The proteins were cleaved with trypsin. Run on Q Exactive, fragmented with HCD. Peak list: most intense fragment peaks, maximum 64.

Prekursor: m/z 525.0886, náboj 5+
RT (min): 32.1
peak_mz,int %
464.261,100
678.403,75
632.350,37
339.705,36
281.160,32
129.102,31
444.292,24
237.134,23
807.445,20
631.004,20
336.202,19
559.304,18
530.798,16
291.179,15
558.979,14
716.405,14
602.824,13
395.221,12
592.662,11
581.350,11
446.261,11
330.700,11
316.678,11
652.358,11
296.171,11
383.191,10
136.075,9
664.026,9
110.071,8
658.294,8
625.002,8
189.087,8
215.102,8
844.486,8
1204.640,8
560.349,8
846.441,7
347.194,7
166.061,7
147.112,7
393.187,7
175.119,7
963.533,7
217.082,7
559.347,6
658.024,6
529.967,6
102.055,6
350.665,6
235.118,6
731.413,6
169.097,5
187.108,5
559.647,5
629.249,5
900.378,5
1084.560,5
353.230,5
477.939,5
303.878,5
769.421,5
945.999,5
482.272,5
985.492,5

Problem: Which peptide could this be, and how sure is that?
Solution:
* VHVQPAVDTSGVKVSGPGVEPHGVLR [99%]

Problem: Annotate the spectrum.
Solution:
102.055: immonium E
110.071: immonium H
169.097: int(PA)
175.119: y1
187.108: int(VS)
189.087: int(TS)
215.102: int(VD)
217.082: int(DT)
235.118: int(PH)
237.134: b2
281.160: b5++
291.179: y5++
316.678: b6++
336.202: b3
339.705: y6++
383.191: int(PAVD)
395.221: y7-H2O++
444.292: y4
464.261: b4
477.939: y14+++
482.272: y9++
529.967: y16+++
530.798: y10++
558.979: y17+++
559.304: y11++
581.350: y5
592.662: y18+++
602.824: y12++
631.004: y19+++
632.350: b6
652.358: y13++
664.026: y20+++
678.403: y6
716.405: y14++
731.413: b7
807.445: y7
846.441: b8
945.999: y19++
963.533: y9
1204.640: y12

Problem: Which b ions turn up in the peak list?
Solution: b2, b3, b4, b5, b6, b7 and b8.

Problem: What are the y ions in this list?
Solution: y1, y4, y5, y6, y7, y9, y10, y11, y12, y13, y14, y16, y17, y18, y19 and y20.

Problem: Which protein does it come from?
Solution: Filamin-C (FLNC, Q14315), residues 1242 to 1267.

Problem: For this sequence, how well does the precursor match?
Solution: Calculated m/z 525.0890 implies an error of -0.7 ppm.